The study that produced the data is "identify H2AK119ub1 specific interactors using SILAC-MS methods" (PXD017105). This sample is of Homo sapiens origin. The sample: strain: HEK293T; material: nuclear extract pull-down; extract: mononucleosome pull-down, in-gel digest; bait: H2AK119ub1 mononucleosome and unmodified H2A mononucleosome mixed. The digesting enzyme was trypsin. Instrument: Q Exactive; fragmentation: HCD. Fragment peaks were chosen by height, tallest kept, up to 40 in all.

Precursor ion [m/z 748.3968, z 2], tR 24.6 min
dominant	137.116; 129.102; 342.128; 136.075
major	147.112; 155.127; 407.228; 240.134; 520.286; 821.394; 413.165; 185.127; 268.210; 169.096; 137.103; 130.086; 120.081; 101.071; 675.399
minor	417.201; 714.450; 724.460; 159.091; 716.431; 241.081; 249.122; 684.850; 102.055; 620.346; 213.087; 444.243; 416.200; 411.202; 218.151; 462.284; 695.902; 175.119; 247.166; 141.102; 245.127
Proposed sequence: K(+8.01)QEQANNPFYIK(+8.01) 30%; another sequence or form 70%
Peak labels: 101.071 is imm Q, 102.055 is imm E, 120.081 is imm F, 136.075 is imm Y, 137.116 is y1-H2O, 155.127 is y1, 247.166 is b2-H2O, 268.210 is y2, 411.202 is b7^2, 675.399 is y5, 821.394 is b7